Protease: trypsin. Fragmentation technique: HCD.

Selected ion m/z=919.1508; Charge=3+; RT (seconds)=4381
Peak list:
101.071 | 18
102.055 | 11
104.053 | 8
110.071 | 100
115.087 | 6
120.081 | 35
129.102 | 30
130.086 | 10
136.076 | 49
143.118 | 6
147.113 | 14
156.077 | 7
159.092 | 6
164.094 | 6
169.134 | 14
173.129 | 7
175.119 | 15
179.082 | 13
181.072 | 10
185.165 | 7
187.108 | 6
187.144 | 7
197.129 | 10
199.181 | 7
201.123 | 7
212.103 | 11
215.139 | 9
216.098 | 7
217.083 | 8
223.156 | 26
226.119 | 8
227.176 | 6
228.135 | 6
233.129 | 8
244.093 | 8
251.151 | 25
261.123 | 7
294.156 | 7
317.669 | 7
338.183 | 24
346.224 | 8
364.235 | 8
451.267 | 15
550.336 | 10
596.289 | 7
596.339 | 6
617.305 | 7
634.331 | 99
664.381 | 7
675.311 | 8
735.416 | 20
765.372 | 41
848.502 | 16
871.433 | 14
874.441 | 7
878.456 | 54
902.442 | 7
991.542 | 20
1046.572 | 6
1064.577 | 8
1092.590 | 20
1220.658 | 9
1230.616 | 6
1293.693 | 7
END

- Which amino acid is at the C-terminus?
  Arginine, R.

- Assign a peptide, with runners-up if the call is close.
  SLHIVNALSELDNEQTILMPGGTFR
Est. probability: 0.90
Not ruled out: none

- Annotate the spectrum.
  [(175.12, "y1"), (634.33, "y6"), (317.67, "y6++"), (765.37, "y7"), (878.46, "y8"), (991.54, "y9"), (1092.59, "y10"), (1220.66, "y11"), (201.12, "b2"), (338.18, "b3"), (451.27, "b4"), (550.34, "b5"), (664.38, "b6"), (735.42, "b7"), (848.50, "b8"), (1064.58, "b10"), (617.31, "y6-NH3"), (902.44, "y16-NH3++"), (1046.57, "b10-H2O"), (173.13, "a2"), (187.14, "int TI-CO"), (197.13, "int TI-H2O"), (199.18, "int IL-CO"), (212.10, "int PGG"), (215.14, "int TI"), (216.10, "int GGT"), (217.08, "int SE"), (223.16, "int LH-CO"), (227.18, "int IL"), (244.09, "int NE"), (251.15, "int LH"), (364.24, "int LHI"), (101.07, "immonium Q"), (102.06, "immonium E"), (104.05, "immonium M"), (110.07, "immonium H"), (120.08, "immonium F")]

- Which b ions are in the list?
  b2, b3, b4, b5, b6, b7, b8 and b10.